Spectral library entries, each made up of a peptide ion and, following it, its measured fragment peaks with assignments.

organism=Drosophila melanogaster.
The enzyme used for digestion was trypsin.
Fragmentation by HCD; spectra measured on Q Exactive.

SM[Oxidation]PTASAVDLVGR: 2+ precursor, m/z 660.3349
129.102 ... 554; 130.087 ... 194; 136.039 ... 380; 136.076 ... 329; 138.035 ... 188; 143.082 ... 295; 144.853 ... 186; 153.592 ... 183; 154.050 ... 1000; 158.093 ... 181 "y1-NH3"
171.114 ... 198; 175.119 ... 368 "y1"; 199.107 ... 246; 235.075 ... 248 "b2"; 295.131 ... 200; 303.751 ... 469; 444.293 ... 512 "y4"; 729.422 ... 316 "y7"; 803.389 ... 175; 816.454 ... 471 "y8"
887.487 ... 238 "y9"; 888.491 ... 255 "y9 M+1"; 1085.613 ... 814 "y11"; 1086.594 ... 453; 1356.006 ... 195
Est. probability: 99%

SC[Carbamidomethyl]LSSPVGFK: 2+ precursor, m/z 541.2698
101.071 ... 61; 105.066 ... 1000; 110.072 ... 114; 113.071 ... 341; 120.081 ... 178 "immonium F"; 129.102 ... 309 "y1-H2O"; 130.086 ... 129 "y1-NH3"; 131.082 ... 206; 133.043 ... 147 "immonium C(cam)"; 136.076 ... 519
147.113 ... 302 "y1"; 157.061 ... 61; 157.134 ... 69; 161.038 ... 57; 161.074 ... 120; 169.133 ... 175; 173.128 ... 56; 175.119 ... 220; 183.113 ... 62; 187.144 ... 95
189.069 ... 64; 192.102 ... 56; 196.006 ... 87; 197.128 ... 161; 199.072 ... 120; 201.124 ... 58; 207.113 ... 192; 213.033 ... 262; 220.075 ... 185 "a2"; 229.100 ... 55
235.108 ... 127; 237.123 ... 491; 244.165 ... 75; 246.127 ... 397; 248.070 ... 491 "b2"; 254.114 ... 57; 254.149 ... 144 "internal PVG"; 265.118 ... 142; 270.108 ... 73; 270.145 ... 151
271.177 ... 74; 274.122 ... 64; 288.203 ... 87; 294.186 ... 92; 319.198 ... 59; 347.101 ... 84; 351.203 ... 411 "y3"; 373.223 ... 138; 393.225 ... 92; 401.219 ... 70 "internal PVGF"
450.272 ... 74 "y4"; 460.258 ... 58; 470.261 ... 114; 506.235 ... 73; 547.324 ... 431 "y5"; 634.297 ... 98; 634.352 ... 84 "y6"; 635.265 ... 63; 636.280 ... 62; 721.388 ... 287 "y7"
747.378 ... 96; 818.419 ... 228; 834.470 ... 167 "y8"; 893.418 ... 110
Est. probability: 99%